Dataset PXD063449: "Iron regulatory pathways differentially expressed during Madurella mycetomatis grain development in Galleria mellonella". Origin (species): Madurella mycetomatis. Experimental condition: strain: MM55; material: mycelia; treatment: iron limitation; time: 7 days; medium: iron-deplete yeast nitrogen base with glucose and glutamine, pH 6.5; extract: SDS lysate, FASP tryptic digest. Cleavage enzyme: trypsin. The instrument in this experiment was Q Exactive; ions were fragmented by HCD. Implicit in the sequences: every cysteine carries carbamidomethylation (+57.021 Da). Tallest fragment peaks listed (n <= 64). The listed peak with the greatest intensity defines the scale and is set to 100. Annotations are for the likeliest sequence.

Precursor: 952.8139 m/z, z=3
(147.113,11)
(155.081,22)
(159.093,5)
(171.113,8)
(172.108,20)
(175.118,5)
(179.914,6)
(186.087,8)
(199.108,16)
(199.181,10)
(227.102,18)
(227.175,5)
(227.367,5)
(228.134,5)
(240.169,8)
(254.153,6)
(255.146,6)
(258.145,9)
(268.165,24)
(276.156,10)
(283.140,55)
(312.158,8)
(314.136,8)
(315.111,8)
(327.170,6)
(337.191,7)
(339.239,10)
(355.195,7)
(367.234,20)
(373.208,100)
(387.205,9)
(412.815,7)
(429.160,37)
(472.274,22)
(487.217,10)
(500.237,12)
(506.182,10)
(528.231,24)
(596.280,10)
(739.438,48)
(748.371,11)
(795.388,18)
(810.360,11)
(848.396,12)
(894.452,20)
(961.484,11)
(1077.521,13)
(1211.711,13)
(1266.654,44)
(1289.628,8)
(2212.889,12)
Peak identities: y1 147.113, a2 199.181, b2 227.175, y2-H2O 258.145, internal PGI 268.165, y2 276.156, internal PGQ 283.140, internal DVP 312.158, internal SEP 314.136, y3-H2O 355.195, internal VPGI 367.234, y3 373.208, b3 387.205, internal PTDD 429.160, y4 472.274, internal PTDDV 528.231, y7 739.438, b8-H2O 848.396, b9-H2O 961.484, y12 1266.654
Ranked matches:
1) ILCATGYSLISEPGQPTDDVPGIVPEK (very likely, 90%)
Chemical formula: C126H202N30O43S
Cleavages seen: 8 of 26
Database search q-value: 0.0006
Precursor neutral mass: 2855.420 Da
Residues the ladder does not order: A4-Q15, P16-V20, P21-I23